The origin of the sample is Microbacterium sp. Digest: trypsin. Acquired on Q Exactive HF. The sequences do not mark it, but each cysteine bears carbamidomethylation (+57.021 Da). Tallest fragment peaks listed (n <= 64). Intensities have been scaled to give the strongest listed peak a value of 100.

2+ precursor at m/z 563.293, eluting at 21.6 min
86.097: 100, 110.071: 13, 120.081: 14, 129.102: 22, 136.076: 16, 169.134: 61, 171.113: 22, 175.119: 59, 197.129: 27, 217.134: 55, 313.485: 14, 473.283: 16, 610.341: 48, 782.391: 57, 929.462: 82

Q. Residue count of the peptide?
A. Peptide length = 10 residues.

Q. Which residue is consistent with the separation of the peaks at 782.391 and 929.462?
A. Gap of 147.071 observed, consistent with residue mass 147.068 for phenylalanine (F).

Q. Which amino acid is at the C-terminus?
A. Arginine, written R.

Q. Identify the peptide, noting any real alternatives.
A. VPFGDHNALR (0.99)

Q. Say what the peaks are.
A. imm L/I at 86.10; imm H at 110.07; imm F at 120.08; a2 at 169.13; y1 at 175.12; b2 at 197.13; y4 at 473.28; y5 at 610.34; y7 at 782.39; y8 at 929.46